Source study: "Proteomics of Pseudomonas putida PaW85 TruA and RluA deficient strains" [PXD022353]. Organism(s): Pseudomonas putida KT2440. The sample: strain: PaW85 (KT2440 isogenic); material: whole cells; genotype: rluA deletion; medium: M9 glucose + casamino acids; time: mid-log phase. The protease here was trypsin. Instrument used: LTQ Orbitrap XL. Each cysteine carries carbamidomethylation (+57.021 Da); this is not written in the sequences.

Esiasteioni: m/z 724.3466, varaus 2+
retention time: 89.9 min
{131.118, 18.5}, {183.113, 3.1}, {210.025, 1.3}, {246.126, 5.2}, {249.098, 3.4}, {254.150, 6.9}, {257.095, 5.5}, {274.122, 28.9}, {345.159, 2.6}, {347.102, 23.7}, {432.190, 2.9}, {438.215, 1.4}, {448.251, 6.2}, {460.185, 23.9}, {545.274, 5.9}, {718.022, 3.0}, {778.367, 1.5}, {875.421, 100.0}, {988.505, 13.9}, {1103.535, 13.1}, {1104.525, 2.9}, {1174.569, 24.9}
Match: LCADLPSQDSVSR
Conf.: 0.99
Mods: only the fixed ones
Calculated mass: 1446.6773 Da
Mass error: +0.9 ppm
Intensity explained: 83%
Bonds covered: 6 of 12
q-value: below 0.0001
Protein match: DNA helicase-related protein (PP_3691, Q88GN0)
Position in protein: 1487-1499
Organism: Pseudomonas putida
Peak identities: 246.126 = a2, 274.122 = b2, 345.159 = b3, 347.102 = internal-CAD, 432.190 = a4, 438.215 = y8²⁺, 448.251 = y4, 460.185 = b4, 778.367 = y7, 875.421 = y8, 988.505 = y9, 1103.535 = y10, 1174.569 = y11